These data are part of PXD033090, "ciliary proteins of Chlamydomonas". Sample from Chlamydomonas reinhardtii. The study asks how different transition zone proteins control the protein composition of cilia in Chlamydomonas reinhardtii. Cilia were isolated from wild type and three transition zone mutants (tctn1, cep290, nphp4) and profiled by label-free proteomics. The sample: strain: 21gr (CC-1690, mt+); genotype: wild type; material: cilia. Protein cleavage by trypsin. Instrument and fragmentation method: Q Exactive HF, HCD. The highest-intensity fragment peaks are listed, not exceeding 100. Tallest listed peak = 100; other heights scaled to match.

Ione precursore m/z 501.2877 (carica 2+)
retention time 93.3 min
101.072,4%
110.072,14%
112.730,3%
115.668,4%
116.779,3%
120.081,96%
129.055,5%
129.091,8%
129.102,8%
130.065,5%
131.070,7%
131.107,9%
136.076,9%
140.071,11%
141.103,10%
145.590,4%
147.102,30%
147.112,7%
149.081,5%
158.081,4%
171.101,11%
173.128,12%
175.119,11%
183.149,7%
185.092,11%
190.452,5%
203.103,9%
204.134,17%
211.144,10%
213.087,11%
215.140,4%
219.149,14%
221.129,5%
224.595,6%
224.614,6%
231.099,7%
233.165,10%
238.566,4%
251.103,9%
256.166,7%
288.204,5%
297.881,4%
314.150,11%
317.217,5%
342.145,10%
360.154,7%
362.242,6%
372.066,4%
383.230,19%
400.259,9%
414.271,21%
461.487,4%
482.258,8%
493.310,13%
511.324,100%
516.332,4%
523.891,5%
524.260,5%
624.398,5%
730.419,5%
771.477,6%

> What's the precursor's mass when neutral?
(m/z − 1.00728) × 2 = 1000.561 Da.

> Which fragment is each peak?
immonium F (120.08); y1-H2O (129.10); y1 (147.11); int(LP-CO) (183.15); a2 (203.10); y2 (204.13); int(LP) (211.14); b2-H2O (213.09); b2 (231.10); y5++ (256.17); y3 (317.22); b3-H2O (360.15); y4 (414.27); y5 (511.32); y6 (624.40); y7 (771.48)

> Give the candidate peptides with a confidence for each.
ETFLPPLGK
Conf.: 99%
Not ruled out: -

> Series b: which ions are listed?
b2.

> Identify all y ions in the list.
y1, y2, y3, y4, y5, y6 and y7.